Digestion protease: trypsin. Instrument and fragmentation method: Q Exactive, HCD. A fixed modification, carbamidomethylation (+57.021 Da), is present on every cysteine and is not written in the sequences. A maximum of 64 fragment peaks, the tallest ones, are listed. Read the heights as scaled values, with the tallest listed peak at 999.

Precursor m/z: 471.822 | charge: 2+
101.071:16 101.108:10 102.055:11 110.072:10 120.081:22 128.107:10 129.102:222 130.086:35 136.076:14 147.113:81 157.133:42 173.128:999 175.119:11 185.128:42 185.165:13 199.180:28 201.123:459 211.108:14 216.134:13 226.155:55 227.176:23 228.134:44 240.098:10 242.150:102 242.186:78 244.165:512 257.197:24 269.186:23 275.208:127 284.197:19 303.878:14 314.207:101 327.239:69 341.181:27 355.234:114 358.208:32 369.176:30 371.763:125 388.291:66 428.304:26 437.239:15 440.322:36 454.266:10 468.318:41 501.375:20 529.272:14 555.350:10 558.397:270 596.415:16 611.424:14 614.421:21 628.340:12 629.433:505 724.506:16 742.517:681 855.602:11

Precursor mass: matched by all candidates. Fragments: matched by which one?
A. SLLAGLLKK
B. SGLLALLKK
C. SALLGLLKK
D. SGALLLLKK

SLLAGLLKK, choice A. Count the b and y ions that match: 13 for A, 7 for B, 8 for C and 7 for D.

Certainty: 99%
Assigned peaks:
101.108 → imm K
129.102 → y(1)-18
130.086 → y(1)-17
147.113 → y(1)
157.133 → int. LA-28
173.128 → a(2)
185.128 → int. LA
199.180 → int. LL-28
201.123 → b(2)
227.176 → int. LL
242.150 → int. LAG
242.186 → int. LK
257.197 → y(2)-18
275.208 → y(2)
284.197 → int. GLL
314.207 → b(3)
355.234 → int. LLAG
371.763 → y(7)^2+
388.291 → y(3)
428.304 → y(8)^2+
501.375 → y(4)
555.350 → b(6)
558.397 → y(5)
629.433 → y(6)
742.517 → y(7)
855.602 → y(8)